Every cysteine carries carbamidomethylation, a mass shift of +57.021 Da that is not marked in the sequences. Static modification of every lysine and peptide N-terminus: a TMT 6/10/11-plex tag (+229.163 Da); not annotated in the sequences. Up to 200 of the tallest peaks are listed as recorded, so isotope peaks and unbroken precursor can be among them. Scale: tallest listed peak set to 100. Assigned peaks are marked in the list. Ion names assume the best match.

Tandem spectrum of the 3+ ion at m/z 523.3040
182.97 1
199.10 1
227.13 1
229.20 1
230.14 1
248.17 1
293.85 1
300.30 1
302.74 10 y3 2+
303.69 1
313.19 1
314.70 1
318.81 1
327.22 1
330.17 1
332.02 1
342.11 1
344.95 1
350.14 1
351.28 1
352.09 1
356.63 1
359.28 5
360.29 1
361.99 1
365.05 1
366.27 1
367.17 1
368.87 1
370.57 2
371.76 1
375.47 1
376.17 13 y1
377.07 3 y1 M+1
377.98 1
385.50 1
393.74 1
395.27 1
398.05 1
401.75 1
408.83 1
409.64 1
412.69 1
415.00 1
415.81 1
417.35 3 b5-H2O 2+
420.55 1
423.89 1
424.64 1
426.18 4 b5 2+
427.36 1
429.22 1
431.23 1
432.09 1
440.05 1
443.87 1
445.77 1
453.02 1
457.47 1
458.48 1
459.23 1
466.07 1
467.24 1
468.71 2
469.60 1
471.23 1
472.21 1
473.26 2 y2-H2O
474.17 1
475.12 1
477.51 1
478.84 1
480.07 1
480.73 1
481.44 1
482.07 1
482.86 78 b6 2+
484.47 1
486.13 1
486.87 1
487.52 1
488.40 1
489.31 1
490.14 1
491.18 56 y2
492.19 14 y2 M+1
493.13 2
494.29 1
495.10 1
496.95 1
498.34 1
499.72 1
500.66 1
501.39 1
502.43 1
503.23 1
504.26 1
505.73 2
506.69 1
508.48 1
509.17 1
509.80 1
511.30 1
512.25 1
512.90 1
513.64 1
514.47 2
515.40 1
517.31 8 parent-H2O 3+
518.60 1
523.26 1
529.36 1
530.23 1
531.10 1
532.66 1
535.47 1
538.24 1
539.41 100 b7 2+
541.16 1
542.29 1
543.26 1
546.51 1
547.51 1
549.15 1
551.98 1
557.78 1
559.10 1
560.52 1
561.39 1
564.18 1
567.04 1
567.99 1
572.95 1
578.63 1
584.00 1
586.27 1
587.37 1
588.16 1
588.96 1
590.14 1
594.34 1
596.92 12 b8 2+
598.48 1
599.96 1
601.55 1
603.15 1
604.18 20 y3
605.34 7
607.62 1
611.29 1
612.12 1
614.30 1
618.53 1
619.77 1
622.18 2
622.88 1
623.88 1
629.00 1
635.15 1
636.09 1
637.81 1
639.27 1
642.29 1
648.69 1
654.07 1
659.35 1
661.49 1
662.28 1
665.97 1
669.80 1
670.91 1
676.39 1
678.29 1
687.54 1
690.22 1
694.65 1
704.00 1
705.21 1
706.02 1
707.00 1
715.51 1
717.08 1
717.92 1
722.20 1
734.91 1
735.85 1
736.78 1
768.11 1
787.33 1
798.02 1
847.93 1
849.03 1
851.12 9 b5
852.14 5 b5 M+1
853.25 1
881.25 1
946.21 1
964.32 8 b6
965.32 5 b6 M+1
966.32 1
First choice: ELYSEILDK
Est. probability: 99%
Mods: only the fixed ones
Mass error: -0.6 ppm
Bond coverage: 4 of 8
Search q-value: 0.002
Protein: Large ribosomal subunit protein bL28m (Mrpl28, Q9D1B9)
Residues: 113-121
Species: Mus musculus

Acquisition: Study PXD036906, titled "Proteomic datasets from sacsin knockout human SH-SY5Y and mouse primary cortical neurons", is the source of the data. Species: Mus musculus. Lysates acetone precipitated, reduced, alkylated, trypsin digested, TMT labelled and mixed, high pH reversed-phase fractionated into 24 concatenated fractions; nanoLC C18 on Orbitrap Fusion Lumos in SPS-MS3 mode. Proteolytic enzyme: trypsin. Precursors were fragmented using CID. Fragment tolerance: 0.5 m/z.